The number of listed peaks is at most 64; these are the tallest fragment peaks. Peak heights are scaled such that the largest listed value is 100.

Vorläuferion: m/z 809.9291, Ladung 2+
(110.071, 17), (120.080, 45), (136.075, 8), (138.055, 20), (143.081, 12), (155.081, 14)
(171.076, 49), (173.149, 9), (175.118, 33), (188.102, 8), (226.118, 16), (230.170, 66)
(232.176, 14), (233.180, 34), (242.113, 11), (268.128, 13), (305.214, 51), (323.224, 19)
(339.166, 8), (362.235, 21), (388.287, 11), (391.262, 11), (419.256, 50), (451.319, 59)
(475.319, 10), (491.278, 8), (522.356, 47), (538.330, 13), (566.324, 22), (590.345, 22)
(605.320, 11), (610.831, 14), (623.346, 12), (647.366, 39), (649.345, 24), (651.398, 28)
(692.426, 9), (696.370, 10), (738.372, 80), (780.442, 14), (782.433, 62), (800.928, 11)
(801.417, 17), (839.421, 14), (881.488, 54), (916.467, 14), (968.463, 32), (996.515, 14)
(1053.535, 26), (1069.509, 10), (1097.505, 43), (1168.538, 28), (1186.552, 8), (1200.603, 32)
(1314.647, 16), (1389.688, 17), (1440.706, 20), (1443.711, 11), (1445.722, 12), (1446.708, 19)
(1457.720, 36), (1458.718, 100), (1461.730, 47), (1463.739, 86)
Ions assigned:
  451.319 y1
  522.356 y2
  651.398 y3
  780.442 y4
  881.488 y5
  996.515 y6
  1053.535 y7
  1200.603 y8
  419.256 b1
  566.324 b2
  623.346 b3
  738.372 b4
  839.421 b5
  968.463 b6
  1097.505 b7
  1168.538 b8
  391.262 a1
  538.330 a2
  1069.509 a7
  800.928 precursor-H2O²⁺
  801.417 precursor-NH3²⁺
  120.080 F immonium
  305.214 cleaved tag
Possible sequences:
- (+304.21)-NFGDTEEAK(+304.21) | 0.99
Modified residues: a TMTpro tag on the N-terminus and a TMTpro tag on K9 | Monoisotopic mass: 1617.8495 Da | Matched intensity: 42% | Cleavages seen: 8 of 8 | Species: Homo sapiens | Precursor neutral mass: 1617.844 Da | Order not fixed by the main ion series: none

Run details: Material from Homo sapiens was analysed. The enzyme used for digestion was trypsin. Fragmentation was carried out by HCD, with Orbitrap Exploris 480 as the instrument.